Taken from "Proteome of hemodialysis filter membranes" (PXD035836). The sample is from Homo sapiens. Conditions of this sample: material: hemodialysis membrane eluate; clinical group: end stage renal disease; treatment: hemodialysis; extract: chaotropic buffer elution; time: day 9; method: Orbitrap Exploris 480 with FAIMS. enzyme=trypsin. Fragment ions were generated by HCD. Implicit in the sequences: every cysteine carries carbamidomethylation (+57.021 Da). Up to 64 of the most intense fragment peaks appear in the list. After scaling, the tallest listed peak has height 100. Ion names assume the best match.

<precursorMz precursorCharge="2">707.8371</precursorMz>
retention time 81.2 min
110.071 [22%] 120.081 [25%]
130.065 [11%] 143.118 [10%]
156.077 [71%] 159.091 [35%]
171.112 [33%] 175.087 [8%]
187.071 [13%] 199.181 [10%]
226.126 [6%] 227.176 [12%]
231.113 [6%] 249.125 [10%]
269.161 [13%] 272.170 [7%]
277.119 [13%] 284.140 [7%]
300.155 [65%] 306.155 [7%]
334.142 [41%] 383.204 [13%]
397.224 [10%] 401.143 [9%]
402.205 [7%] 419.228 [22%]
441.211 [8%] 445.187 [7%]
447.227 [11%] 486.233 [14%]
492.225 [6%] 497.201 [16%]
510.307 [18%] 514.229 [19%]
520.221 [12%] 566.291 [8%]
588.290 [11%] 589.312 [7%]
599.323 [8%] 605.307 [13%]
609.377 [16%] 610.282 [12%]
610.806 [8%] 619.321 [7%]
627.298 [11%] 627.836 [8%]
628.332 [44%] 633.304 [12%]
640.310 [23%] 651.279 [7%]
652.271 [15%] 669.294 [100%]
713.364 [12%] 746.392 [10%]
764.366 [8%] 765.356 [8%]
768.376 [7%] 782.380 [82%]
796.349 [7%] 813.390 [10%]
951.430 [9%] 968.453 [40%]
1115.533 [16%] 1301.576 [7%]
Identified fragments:
- 156.08: y1 +H
- 269.16: y2 +I
- 383.20: y3 +N
- 669.29: y6 +GND
- 782.38: y7 +L
- 968.45: y8 +W
- 1115.53: y9 +F
- 1301.58: y11 +GE
- 171.11: b2 +LG
- 300.16: b3 +E
- 447.23: b4 +F
- 633.30: b5 +W
- 746.39: b6 +L
- 651.28: y6-H2O
- 652.27: y6-NH3
- 764.37: y7-H2O
- 765.36: y7-NH3
- 951.43: y8-NH3
- 143.12: a2
- 419.23: a4
- 605.31: a5
- 187.07: int GE
- 249.13: int EF-CO
- 277.12: int EF
- 334.14: int GEF
- 401.14: int GNDN
- 520.22: int GEFW
- 110.07: H immonium
- 120.08: F immonium
- 159.09: W immonium
Putative IDs:
1) LGEFWLGNDNIH: 99%
PTMs: none
Calculated monoisotopic mass: 1413.6677 Da
Error: -5.7 ppm
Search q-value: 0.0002
Order not shown by the fragments: G7-D9